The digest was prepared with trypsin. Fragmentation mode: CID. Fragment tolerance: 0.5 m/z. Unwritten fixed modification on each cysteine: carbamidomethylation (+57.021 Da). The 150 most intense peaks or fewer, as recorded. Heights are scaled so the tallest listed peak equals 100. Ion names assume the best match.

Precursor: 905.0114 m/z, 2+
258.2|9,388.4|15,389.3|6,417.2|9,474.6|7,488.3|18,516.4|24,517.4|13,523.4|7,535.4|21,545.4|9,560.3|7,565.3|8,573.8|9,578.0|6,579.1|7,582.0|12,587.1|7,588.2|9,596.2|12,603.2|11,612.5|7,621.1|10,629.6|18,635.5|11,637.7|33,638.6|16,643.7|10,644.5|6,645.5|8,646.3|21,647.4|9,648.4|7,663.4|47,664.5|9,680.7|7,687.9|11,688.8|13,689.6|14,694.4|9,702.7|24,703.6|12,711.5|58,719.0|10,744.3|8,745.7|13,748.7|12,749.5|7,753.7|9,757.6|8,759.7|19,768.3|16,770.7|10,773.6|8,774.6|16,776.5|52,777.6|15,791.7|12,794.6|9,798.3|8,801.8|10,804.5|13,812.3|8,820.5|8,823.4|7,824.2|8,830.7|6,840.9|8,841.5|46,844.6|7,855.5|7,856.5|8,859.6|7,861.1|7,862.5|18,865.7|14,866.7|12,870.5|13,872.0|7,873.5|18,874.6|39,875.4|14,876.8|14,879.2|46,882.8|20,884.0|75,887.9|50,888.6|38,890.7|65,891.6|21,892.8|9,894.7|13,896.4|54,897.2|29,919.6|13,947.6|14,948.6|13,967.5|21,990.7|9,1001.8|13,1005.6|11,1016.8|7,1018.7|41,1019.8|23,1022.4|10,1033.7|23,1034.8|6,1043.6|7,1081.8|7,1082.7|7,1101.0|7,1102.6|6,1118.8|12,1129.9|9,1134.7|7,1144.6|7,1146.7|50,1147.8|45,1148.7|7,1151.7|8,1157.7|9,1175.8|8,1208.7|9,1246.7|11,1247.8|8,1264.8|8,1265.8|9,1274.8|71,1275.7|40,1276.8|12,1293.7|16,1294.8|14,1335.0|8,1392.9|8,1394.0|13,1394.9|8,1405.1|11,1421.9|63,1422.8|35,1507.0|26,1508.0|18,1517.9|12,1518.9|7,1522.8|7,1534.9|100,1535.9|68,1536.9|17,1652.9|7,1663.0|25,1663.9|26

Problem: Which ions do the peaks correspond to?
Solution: 388.4 y3 +IQK; 535.4 y4 +F; 791.7 y6 +QQ; 862.5 y7 +A; 919.6 y8 +G; 1033.7 y9 +N; 1146.7 y10 +L; 1293.7 y11 +F; 1392.9 y12 +V; 753.7 y13^2 +L; 1652.9 y14 +F; 417.2 b3 +RFL; 516.4 b4 +V; 776.5 b6 +FL; 890.7 b7 +N; 947.6 b8 +G; 1018.7 b9 +A; 1274.8 b11 +QQ; 1421.9 b12 +F; 711.5 b12^2; 1534.9 b13 +I; 1663.0 b14 +Q; 258.2 y2-NH3; 773.6 y6-H2O; 844.6 y7-H2O; 1517.9 b13-NH3; 488.3 a4; 635.5 a5; 645.5 b5-H2O or y5-H2O; 646.3 b5-NH3 or y5-NH3; 663.4 y5 or b5; 896.4 parent-H2O^2; 777.6 b6 M+1; 891.6 b7 M+1; 1019.8 b9 M+1; 1034.8 y9 M+1; 1147.8 y10 M+1; 1275.7 b11 M+1; 1294.8 y11 M+1; 1422.8 b12 M+1; 1518.9 b13-NH3 M+1; 1535.9 b13 M+1; 1663.9 b14 M+1

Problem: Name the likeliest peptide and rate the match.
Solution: RFLVFLNGAQQFIQK 0.99

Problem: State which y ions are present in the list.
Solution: y3, y4, y6, y7, y8, y9, y10, y11, y12, y13 and y14.